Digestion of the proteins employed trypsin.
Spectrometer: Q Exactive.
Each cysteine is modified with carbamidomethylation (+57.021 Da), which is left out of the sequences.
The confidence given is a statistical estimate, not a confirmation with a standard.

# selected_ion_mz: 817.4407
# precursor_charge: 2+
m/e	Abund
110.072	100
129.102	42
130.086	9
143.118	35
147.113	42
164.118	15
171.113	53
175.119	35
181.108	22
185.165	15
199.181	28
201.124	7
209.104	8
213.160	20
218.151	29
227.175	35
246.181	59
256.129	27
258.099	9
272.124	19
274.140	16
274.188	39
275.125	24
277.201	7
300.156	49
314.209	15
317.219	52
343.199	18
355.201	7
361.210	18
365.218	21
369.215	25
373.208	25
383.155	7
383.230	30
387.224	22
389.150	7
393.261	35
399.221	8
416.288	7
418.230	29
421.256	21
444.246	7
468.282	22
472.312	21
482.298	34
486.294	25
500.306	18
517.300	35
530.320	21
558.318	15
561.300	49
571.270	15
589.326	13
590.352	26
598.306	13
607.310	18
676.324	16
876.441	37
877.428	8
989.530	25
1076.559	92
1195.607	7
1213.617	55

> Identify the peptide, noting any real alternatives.
- VLAHHSITVDASEVR (99%)

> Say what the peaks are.
y1+ +R (175.119), y2+ +V (274.188), y5+ +ASE (561.300), y6+ +D (676.324), y8+ +TV (876.441), y9+ +I (989.530), y10+ +S (1076.559), y11+ +H (1213.617), y11++ (607.310), b2+ +VL (213.160), b4+ +AH (421.256), b5+ +H (558.318), y11-H2O+ (1195.607), y11-H2O++ (598.306), a2+ (185.165), a4+ (393.261), a5+ (530.320), internal ITV (314.209), immonium H (110.072)

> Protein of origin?
ADF-H domain-containing protein (NCU08053, Q7SGN0), residues 107 to 121.